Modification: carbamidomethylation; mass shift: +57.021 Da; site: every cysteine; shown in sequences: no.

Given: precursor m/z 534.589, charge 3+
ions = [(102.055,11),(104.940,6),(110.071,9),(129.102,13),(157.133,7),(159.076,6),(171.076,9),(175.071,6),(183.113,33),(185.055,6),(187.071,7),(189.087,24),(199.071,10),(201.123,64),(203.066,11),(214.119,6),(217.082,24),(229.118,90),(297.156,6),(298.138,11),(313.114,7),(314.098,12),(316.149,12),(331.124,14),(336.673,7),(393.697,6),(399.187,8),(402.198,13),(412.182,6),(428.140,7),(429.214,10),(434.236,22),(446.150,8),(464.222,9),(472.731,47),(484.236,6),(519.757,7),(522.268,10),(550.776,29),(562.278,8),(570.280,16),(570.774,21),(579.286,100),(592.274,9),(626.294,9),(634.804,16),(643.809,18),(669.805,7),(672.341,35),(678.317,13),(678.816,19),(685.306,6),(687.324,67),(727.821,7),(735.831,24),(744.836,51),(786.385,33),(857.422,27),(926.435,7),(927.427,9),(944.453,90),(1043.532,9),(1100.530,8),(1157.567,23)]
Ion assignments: y(4) at 434.236 | y(6) +HT at 672.341 | y(6) 2+ at 336.673 | y(7) +N at 786.385 | y(7) 2+ at 393.697 | y(8) +A at 857.422 | y(8) 2+ at 429.214 | y(9) +S at 944.453 | y(9) 2+ at 472.731 | y(10) +V at 1043.532 | y(10) 2+ at 522.268 | y(11) 2+ +G at 550.776 | y(12) +G at 1157.567 | y(12) 2+ at 579.286 | y(13) 2+ +E at 643.809 | y(14) 2+ +S at 687.324 | y(15) 2+ +D at 744.836 | b(2) +ID at 229.118 | b(3) +S at 316.149 | y(1)-H2O at 102.055 | y(9)-H2O at 926.435 | y(9)-NH3 at 927.427 | y(9)-NH3 2+ at 464.222 | y(12)-H2O 2+ at 570.280 | y(12)-NH3 2+ at 570.774 | y(13)-H2O 2+ at 634.804 | y(14)-H2O 2+ at 678.317 | y(14)-NH3 2+ at 678.816 | y(15)-H2O 2+ at 735.831 | b(3)-H2O at 298.138 | a(2) at 201.123 | SA internal at 159.076 | TS-H2O internal at 171.076 | DS-CO internal at 175.071 | DS-H2O internal at 185.055 | EG internal at 187.071 | TS internal at 189.087 | SE-H2O internal at 199.071 | DS internal at 203.066 | GGV internal at 214.119 | SE internal at 217.082 | SEGG internal at 331.124 | imm. H at 110.071
Sequence: IDSEGGVSANHTSRAT (99%)
Modifications: none; Elemental formula: C63H104N22O27; Monoisotopic mass: 1600.7441 Da; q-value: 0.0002; Protein match: Peroxisomal multifunctional enzyme type 2 (HSD17B4, P51659); Species: Homo sapiens

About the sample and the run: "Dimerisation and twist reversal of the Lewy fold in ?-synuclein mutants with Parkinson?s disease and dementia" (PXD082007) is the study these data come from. Organism(s): Homo sapiens. Sample details: material: brain; extract: sarkosyl-insoluble fraction; method: label-free LC-MS/MS, Q Exactive Plus. Digestion was done with trypsin. Fragmentation used: HCD.